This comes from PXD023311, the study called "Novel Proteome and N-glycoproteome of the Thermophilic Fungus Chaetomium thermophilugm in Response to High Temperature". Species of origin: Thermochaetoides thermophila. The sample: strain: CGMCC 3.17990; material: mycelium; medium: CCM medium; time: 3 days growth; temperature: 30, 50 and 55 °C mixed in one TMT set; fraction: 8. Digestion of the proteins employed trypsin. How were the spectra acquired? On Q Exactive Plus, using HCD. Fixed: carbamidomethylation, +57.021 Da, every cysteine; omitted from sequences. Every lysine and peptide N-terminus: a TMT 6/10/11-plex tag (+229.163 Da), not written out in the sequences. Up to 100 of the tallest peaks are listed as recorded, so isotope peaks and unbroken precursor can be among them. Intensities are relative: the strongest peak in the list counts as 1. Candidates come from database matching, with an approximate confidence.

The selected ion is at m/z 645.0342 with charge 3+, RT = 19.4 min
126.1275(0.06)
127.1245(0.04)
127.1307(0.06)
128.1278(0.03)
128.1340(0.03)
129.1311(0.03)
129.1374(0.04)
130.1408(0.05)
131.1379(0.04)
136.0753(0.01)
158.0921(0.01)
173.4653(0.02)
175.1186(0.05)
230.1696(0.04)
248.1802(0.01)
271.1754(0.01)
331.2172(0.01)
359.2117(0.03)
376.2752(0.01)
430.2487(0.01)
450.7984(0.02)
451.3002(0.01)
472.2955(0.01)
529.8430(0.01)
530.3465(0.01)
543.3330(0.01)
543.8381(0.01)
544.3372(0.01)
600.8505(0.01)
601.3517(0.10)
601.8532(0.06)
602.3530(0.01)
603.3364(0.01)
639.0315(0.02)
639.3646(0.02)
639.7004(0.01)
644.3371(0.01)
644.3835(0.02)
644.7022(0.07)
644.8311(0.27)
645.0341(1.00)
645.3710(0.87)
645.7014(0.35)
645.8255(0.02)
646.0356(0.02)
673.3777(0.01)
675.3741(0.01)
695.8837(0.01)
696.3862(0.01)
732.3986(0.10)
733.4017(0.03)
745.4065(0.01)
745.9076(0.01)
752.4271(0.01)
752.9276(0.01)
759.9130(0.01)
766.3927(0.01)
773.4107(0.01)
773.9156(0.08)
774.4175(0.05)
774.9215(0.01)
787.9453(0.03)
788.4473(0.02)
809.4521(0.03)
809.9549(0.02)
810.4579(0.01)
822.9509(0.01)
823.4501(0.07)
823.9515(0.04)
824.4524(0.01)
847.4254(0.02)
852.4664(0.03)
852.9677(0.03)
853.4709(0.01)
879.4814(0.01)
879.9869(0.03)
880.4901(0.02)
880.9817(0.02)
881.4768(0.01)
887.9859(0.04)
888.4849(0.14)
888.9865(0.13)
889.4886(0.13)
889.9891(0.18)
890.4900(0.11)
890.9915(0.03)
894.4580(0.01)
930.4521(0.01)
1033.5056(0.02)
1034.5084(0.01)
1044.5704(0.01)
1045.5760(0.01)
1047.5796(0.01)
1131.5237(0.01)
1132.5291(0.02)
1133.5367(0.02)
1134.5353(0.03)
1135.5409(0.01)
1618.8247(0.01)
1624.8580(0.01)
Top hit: EAIKWDGSSGGVIR - near certain
PTMs: only the fixed ones
Formula: C80[13C]8H143N21[15N]2O25
Mass error: -1.4 ppm
Explained intensity: 70%
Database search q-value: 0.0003
Protein's organism: Chaetomium thermophilum
Neutral mass: 1932.081 Da
Residues whose order the peaks leave open: S9-G10
Annotated peaks:
126.1275 tag reporter
127.1245 tag reporter
127.1307 tag reporter
128.1278 tag reporter
128.1340 tag reporter
129.1311 tag reporter
129.1374 tag reporter
130.1408 tag reporter
131.1379 tag reporter
158.0921 y1-NH3
175.1186 y1
230.1696 intact tag
271.1754 y2-NH3
331.2172 a1
359.2117 b1
430.2487 b2
450.7984 b4²⁺
451.3002 b4²⁺+i
543.3330 b3
544.3372 b3+i
601.3517 b6²⁺
601.8532 b6²⁺+i
602.3530 b6²⁺+2i
639.0315 prec-H2O³⁺
639.3646 prec-H2O³⁺+i
639.7004 prec-H2O³⁺+2i
645.0341 prec³⁺
645.3710 prec³⁺+i
645.7014 prec³⁺+2i
646.0356 prec³⁺+3i
673.3777 b8²⁺
675.3741 y7
695.8837 y11²⁺
696.3862 y11²⁺+i
732.3986 y8
733.4017 y8+i
745.4065 b10²⁺
745.9076 b10²⁺+i
752.4271 y12²⁺
752.9276 y12²⁺+i
773.9156 b11²⁺
774.4175 b11²⁺+i
774.9215 b11²⁺+2i
787.9453 y13²⁺
788.4473 y13²⁺+i
823.4501 b12²⁺
823.9515 b12²⁺+i
824.4524 b12²⁺+2i
847.4254 y9
879.9869 b13²⁺
880.4901 b13²⁺+i
1033.5056 y10
1034.5084 y10+i